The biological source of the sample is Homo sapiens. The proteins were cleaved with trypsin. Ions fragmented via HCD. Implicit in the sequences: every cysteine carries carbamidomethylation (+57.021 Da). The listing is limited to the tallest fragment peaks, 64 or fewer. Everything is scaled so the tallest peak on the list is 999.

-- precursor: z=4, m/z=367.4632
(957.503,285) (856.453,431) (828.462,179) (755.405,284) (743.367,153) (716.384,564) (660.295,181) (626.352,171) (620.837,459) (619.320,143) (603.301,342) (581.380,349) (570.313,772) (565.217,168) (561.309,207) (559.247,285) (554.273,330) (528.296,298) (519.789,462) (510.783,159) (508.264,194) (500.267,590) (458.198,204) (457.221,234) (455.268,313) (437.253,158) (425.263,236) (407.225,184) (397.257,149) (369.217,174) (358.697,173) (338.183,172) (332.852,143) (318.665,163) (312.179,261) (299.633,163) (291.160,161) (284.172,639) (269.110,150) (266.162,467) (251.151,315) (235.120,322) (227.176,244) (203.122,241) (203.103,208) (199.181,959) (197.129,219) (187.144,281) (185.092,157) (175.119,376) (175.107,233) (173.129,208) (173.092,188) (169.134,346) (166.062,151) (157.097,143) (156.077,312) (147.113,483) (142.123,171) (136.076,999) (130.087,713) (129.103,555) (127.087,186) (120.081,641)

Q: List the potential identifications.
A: ILTTEGRN(deam)ALIHK
Estimated probability: 99%

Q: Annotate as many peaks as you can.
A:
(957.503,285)[b9] (856.453,431)[unknown] (828.462,179)[unknown] (755.405,284)[unknown] (743.367,153)[unknown] (716.384,564)[unknown] (660.295,181)[unknown] (626.352,171)[unknown] (620.837,459)[y11²⁺] (619.320,143)[unknown] (603.301,342)[unknown] (581.380,349)[y5] (570.313,772)[y10²⁺] (565.217,168)[unknown] (561.309,207)[y10-H2O²⁺] (559.247,285)[unknown] (554.273,330)[unknown] (528.296,298)[unknown] (519.789,462)[y9²⁺] (510.783,159)[y9-H2O²⁺] (508.264,194)[unknown] (500.267,590)[unknown] (458.198,204)[int EGRN(deam)] (457.221,234)[unknown] (455.268,313)[y8²⁺] (437.253,158)[unknown] (425.263,236)[unknown] (407.225,184)[unknown] (397.257,149)[y3] (369.217,174)[unknown] (358.697,173)[unknown] (338.183,172)[unknown] (332.852,143)[unknown] (318.665,163)[unknown] (312.179,261)[unknown] (299.633,163)[unknown] (291.160,161)[unknown] (284.172,639)[y2] (269.110,150)[unknown] (266.162,467)[y2-H2O] (251.151,315)[unknown] (235.120,322)[unknown] (227.176,244)[b2] (203.122,241)[unknown] (203.103,208)[unknown] (199.181,959)[a2] (197.129,219)[unknown] (187.144,281)[unknown] (185.092,157)[unknown] (175.119,376)[unknown] (175.107,233)[unknown] (173.129,208)[unknown] (173.092,188)[unknown] (169.134,346)[unknown] (166.062,151)[unknown] (157.097,143)[unknown] (156.077,312)[unknown] (147.113,483)[y1] (142.123,171)[unknown] (136.076,999)[unknown] (130.087,713)[y1-NH3] (129.103,555)[y1-H2O] (127.087,186)[unknown] (120.081,641)[unknown]

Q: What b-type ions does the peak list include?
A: b2 and b9.

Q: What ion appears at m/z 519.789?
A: Assignment for m/z 519.789: y9²⁺, i.e. the last 9 residues (EGRNALIHK), charge 2+.

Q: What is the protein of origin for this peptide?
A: ATP-dependent RNA helicase A (DHX9, Q08211), residues 1012 to 1024.

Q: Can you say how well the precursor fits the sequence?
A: -1.1 ppm, based on a calculated m/z of 367.4636.